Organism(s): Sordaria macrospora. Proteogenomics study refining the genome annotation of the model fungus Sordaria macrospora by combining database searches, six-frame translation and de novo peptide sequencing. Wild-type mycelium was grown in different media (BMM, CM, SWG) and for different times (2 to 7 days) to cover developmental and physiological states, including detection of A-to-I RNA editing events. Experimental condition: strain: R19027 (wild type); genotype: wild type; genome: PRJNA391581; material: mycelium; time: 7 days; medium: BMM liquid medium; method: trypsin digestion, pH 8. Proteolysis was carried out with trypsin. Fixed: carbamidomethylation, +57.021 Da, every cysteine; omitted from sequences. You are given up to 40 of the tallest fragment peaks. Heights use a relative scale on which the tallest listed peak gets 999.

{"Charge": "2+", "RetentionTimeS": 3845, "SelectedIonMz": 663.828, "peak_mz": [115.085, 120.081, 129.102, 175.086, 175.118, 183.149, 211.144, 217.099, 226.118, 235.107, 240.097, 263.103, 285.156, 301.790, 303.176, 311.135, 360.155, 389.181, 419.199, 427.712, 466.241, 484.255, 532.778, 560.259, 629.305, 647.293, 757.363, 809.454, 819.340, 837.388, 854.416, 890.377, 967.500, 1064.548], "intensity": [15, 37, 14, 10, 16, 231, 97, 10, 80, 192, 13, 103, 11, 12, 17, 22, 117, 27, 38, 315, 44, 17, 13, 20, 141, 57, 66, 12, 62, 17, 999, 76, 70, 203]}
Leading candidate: DFPLPQYYAGR (confidence 0.99)
PTMs: none
Molecular formula: C63H87N15O17
Calculated monoisotopic mass: 1325.6404 Da
Share of listed intensity explained: 89%
Bond coverage: 8 of 10
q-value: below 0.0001
Source protein: FAD-binding domain-containing protein (SMACR_07304, A0A8S8ZJW4)
Protein positions: 339-349
Assignments: 175.118 is y1; 303.176 is y3; 466.241 is y4; 629.305 is y5; 757.363 is y6; 854.416 is y7; 427.712 is y7++; 967.500 is y8; 484.255 is y8++; 1064.548 is y9; 532.778 is y9++; 263.103 is b2; 360.155 is b3; 837.388 is y7-NH3; 419.199 is y7-NH3++; 235.107 is a2; 183.149 is int PL-CO; 211.144 is int PL; 226.118 is int PQ; 389.181 is int PQY; 120.081 is Imm-F